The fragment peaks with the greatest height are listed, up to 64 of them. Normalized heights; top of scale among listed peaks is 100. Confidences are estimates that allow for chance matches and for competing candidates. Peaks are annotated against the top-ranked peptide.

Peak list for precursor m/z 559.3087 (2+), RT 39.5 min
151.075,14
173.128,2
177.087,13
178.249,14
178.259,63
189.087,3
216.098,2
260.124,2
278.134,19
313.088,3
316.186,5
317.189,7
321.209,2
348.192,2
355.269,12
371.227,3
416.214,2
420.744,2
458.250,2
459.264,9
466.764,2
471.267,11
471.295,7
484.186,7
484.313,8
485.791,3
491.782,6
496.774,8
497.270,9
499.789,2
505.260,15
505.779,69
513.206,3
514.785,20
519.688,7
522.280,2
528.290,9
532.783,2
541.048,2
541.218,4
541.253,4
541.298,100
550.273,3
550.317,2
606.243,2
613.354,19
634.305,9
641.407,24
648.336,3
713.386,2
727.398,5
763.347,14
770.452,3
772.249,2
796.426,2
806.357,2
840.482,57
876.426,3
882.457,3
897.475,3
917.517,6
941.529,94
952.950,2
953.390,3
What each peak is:
mz,ion
177.087,y2+ +SA
278.134,y3+ +T
505.260,y5+ +NI
634.305,y6+ +E
763.347,y7+ +E
876.426,y8+ +I
355.269,b3+ +KII
484.313,b4+ +E
613.354,b5+ +E
727.398,b6+ +N
840.482,b7+ +I
420.744,b7++
941.529,b8+ +T
471.267,b8++
514.785,b9++ +S
260.124,y3-H2O+
505.779,b9-H2O++
189.087,internal TS
416.214,internal NITS
Matches:
1) KIIEENITSA 0.99
PTMs: none | Chemical formula: C48H84N12O18 | Monoisotopic mass: 1116.6027 Da | Precursor mass error: +0.2 ppm | Intensity explained: 51% | Cleavages seen: 8 of 9 | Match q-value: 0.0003 | Protein match: SRSF protein kinase 2 (SRPK2, P78362) | Organism: Homo sapiens | Stretches of unproven order: K1-I2

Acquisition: organism=Homo sapiens. Sample conditions: material: brain tumor tissue; clinical group: medulloblastoma; extract: HLA class I immunoprecipitation (W6/32). Digestion enzyme: none used. Instrument: Orbitrap Fusion Lumos; fragmentation: CID.